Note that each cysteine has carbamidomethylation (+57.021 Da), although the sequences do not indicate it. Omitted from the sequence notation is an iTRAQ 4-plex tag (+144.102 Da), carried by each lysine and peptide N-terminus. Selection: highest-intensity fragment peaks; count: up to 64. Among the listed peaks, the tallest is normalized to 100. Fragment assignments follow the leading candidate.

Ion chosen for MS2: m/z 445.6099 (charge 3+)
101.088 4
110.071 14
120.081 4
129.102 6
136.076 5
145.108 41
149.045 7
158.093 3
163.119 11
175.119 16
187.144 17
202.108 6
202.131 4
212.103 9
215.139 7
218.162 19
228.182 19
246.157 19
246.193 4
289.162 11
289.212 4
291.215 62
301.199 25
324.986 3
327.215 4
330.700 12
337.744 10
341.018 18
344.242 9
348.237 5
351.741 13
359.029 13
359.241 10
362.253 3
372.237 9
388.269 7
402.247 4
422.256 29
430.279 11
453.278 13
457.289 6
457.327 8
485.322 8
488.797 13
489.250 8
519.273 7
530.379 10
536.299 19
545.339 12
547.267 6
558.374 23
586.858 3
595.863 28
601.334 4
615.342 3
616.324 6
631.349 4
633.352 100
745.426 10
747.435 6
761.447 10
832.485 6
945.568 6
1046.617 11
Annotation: [(291.215, "y(1)"), (422.256, "y(2)"), (536.299, "y(3)"), (633.352, "y(4)"), (453.278, "y(5)^2"), (488.797, "y(6)^2"), (545.339, "y(7)^2"), (246.157, "b(1)"), (359.241, "b(2)"), (430.279, "b(3)"), (351.741, "b(4)^2"), (457.289, "b(6)^2"), (519.273, "y(3)-NH3"), (615.342, "y(4)-H2O"), (616.324, "y(4)-NH3"), (218.162, "a(1)"), (212.103, "int(PN)"), (344.242, "int(AK)"), (457.327, "int(LAK)"), (145.108, "whole tag")]
Match: TLAKPNMK (high)
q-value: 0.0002
Source protein: Trifunctional enzyme subunit beta, mitochondrial (Hadhb, Q99JY0)
Residues: 46-53
Order not fixed by the main ion series: none

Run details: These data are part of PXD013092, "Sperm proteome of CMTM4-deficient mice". Material from Mus musculus was analysed. Proteins were cut into peptides with trypsin. Acquisition was done on Q Exactive.